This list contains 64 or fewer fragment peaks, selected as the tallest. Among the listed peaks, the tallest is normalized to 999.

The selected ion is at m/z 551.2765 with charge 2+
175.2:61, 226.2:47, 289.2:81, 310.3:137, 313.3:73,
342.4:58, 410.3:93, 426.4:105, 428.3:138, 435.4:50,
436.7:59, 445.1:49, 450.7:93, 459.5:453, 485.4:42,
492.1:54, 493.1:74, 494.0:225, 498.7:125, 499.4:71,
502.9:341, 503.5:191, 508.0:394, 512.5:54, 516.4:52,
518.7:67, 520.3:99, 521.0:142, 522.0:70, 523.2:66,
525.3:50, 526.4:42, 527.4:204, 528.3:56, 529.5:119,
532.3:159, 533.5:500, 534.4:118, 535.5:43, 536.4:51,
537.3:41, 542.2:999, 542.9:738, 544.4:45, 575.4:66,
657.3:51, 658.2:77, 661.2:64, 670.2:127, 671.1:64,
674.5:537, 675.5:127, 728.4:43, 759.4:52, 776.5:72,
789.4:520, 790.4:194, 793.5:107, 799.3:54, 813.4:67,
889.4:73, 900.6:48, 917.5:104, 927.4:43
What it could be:
* PSKDFTHNR 0.99
Modifications: none
Molecular formula: C47H72N16O15
Theoretical neutral mass: 1100.5363 Da
Matched intensity: 49%
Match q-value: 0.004
Measured neutral mass: 1100.538 Da
Cleavage: one end was not made by the enzyme
Ion assignments: y1 175.2, y2 289.2, b3 313.3, b4-H2O 410.3, y3 426.4, b4 428.3, y7++ 459.5, y8-H2O++ 494.0, y8++ 502.9, y4 527.4, y4 13C 528.3, p-H2O++ 542.2, b5 575.4, y5-NH3 657.3, y5 674.5, y5 13C 675.5, y6 789.4, y6 13C 790.4, b7 813.4, y7-NH3 900.6, y7 917.5

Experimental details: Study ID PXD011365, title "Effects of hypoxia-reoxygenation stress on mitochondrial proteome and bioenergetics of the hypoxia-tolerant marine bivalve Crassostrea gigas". The sample derives from Magallana gigas. The sample: material: gill mitochondria. Cleaved with trypsin. The technique used to fragment the peptides was CID. Fragment tolerance: 0.5 m/z.